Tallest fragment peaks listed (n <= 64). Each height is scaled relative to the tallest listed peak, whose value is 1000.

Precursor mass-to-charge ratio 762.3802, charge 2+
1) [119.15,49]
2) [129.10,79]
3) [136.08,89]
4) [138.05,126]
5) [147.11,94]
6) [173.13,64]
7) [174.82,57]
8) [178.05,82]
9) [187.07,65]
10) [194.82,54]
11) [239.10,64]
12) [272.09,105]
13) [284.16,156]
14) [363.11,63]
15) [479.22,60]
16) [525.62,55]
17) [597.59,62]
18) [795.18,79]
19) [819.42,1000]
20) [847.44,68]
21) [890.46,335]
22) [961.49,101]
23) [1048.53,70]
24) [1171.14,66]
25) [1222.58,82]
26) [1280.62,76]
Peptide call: TSLSSSAAPPVESYK
How sure: fairly high
Other possibilities: nothing close
PTMs: none
Formula: C66H106N16O25
Error: -3.7 ppm
Backbone bonds with an ion: 6 of 14
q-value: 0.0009
Species: Flavobacterium johnsoniae
Observed mass: 1522.746 Da
Residues whose order the peaks leave open: T1-L3, P9-Y14
Fragment annotation: 147.11 is y1 | 819.42 is y7 | 890.46 is y8 | 961.49 is y9 | 1048.53 is y10 | 1222.58 is y12 | 129.10 is y1-H2O | 284.16 is b3-H2O | 136.08 is imm. Y

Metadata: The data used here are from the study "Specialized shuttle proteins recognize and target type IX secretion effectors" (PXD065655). Taxonomy: Flavobacterium johnsoniae. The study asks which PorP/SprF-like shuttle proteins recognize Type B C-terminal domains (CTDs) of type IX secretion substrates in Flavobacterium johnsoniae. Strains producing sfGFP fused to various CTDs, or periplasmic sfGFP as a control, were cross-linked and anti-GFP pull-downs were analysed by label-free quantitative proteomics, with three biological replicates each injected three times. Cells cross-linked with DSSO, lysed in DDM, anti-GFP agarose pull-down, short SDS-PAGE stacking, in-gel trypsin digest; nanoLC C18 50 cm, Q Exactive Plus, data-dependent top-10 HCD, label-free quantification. Conditions of this sample: strain: CJ1827 (streptomycin-resistant derivative of ATCC 17061); material: cell lysate; medium: Casitone Yeast Extract (CYE); extract: anti-GFP co-immunoprecipitation after DSSO cross-linking. Enzymatic digestion was performed using trypsin. Instrument used: Q Exactive Plus. Where isotope peaks gave a fragment's charge, it was converted to its singly charged m/z.